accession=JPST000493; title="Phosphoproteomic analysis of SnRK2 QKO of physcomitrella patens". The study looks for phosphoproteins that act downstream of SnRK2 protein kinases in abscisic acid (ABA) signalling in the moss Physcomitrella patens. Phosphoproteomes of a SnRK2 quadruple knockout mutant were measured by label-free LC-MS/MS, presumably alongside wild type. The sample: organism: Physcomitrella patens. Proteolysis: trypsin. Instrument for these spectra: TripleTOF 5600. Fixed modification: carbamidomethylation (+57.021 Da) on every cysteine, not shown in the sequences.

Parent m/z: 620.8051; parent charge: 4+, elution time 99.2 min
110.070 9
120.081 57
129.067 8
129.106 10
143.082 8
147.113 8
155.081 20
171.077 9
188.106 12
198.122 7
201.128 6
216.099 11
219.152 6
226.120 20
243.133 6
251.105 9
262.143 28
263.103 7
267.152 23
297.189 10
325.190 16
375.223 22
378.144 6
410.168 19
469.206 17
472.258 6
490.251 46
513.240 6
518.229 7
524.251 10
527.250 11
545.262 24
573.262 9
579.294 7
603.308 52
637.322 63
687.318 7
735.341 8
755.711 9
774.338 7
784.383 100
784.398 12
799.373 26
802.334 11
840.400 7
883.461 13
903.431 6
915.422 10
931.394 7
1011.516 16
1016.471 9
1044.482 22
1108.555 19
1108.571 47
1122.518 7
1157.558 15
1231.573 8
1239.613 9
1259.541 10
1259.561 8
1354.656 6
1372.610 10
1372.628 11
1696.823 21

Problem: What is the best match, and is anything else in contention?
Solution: NTLEDYKEEHIPGAVFFDLDK 99%

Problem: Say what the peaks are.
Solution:
y1 +K 147.113
y2 +D 262.143
y3 +L 375.223
y4 +D 490.251
y5 +F 637.322
y6 +F 784.383
y7 +V 883.461
y9 +GA 1011.516
y10 +P 1108.571
y19^3 755.711
b2 +NT 216.099
b5 +LED 573.262
b10 1259.561
b11 +I 1372.628
b12^2 +P 735.341
b14^2 +GA 799.373
b15 +V 1696.823
b15-17^2 840.400
b18-18^2 1044.482
a2 188.106
a5 545.262
int(GA) 129.067
int(PG) 155.081
int(PGA) 226.120
int(LE) 243.133
int(FD) 263.103
int(PGAV) 325.190
int(PGAVF) 472.258
int(KEEH) 524.251
imm. H 110.070
imm. F 120.081

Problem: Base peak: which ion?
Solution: Ion: y6. m/z: 784.383. Corresponds to the last 6 residues (FFDLDK), charge 1+.

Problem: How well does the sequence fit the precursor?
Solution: Error +0.2 ppm vs. calculated m/z 620.8050.

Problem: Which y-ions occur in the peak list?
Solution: y1, y2, y3, y4, y5, y6, y7, y9, y10 and y19.